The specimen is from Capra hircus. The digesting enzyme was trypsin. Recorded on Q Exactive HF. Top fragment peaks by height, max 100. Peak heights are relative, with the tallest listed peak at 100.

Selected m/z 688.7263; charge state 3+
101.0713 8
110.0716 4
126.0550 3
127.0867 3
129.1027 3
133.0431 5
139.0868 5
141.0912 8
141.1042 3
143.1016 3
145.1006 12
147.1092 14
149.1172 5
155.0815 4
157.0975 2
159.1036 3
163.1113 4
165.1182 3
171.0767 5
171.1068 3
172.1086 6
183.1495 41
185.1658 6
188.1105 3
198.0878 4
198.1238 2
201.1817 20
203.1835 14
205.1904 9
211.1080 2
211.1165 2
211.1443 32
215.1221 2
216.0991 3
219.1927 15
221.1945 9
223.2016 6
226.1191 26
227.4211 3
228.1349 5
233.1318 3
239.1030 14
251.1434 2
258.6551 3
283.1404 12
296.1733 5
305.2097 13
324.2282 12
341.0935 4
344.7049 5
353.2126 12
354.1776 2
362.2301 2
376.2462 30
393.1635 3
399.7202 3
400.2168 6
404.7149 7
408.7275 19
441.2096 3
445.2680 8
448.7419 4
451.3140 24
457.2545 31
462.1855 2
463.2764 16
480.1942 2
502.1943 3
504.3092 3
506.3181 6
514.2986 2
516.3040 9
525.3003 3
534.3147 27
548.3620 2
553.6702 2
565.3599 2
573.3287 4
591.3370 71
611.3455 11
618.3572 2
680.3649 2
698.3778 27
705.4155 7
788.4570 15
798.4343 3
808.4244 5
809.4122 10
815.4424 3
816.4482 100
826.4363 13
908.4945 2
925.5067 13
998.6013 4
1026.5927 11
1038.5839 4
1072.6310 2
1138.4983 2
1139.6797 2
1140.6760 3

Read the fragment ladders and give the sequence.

At charge 3+, a precursor m/z of 688.7263 gives a neutral mass of 2063.157 Da.

y ladder from the C-terminus, baseline water + proton = 19.018:
y1 451.3140: +432.2962 = K(+304.21)
y2 611.3455: +160.0315 = C(+57.02)
y3 698.3778: +87.0323 = S
y4 826.4363: +128.0585 = Q
y5 925.5067: +99.0704 = V
y6 1038.5839: +113.0772 = L/I
From the final y ion to the full peptide (MH+): 1025.58 = an unassigned stretch

b series, N-terminal residue first, counted from a proton (1.007):
b1 376.2462: +375.2389 = A with the terminal +304.21
b2 463.2764: +87.0302 = S
b3 534.3147: +71.0383 = A
b4 591.3370: +57.0223 = G
b6 816.4482: +225.1112 = a gap that may be P + Q (this step gives no order)
b8 1026.5927: +210.1445 = a gap that may be L/I + P (this step gives no order)
b9 1139.6797: +113.0870 = L/I

These steps get as far as (+304.21)-ASAG{225.1112}{210.1445}LVQSC(+57.02)K(+304.21), leaving the gaps open. L = Leu or Ile.

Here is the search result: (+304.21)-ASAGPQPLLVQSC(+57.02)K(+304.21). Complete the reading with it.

225.1112 = PQ (calculated 225.111)
210.1445 = PL (calculated 210.137)
Total: 2063.166 Da calculated, 2063.157 Da from the precursor.

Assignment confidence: 0.99
Peak identities:
| m/z | ion |
|---|---|
| 101.0713 | immonium Q |
| 127.0867 | GP-CO internal |
| 133.0431 | immonium C(cam) |
| 155.0815 | GP internal |
| 183.1495 | PL-CO internal |
| 198.1238 | PQ-CO internal |
| 211.1443 | PL internal |
| 226.1191 | PQ internal |
| 228.1349 | VQ internal |
| 283.1404 | GPQ internal |
| 305.2097 | whole tag |
| 324.2282 | PLL internal |
| 354.1776 | AGPQ internal |
| 376.2462 | b1 |
| 404.7149 | y4-H2O^2+ |
| 445.2680 | b2-H2O |
| 451.3140 | y1 |
| 463.2764 | b2 |
| 506.3181 | a3 |
| 516.3040 | b3-H2O |
| 534.3147 | b3 |
| 573.3287 | b4-H2O |
| 591.3370 | b4 |
| 611.3455 | y2 |
| 680.3649 | y3-H2O |
| 698.3778 | y3 |
| 788.4570 | a6 |
| 798.4343 | b6-H2O |
| 808.4244 | y4-H2O |
| 809.4122 | y4-NH3 |
| 816.4482 | b6 |
| 826.4363 | y4 |
| 925.5067 | y5 |
| 1026.5927 | b8 |
| 1038.5839 | y6 |
| 1139.6797 | b9 |
| 1140.6760 | b9 isotope |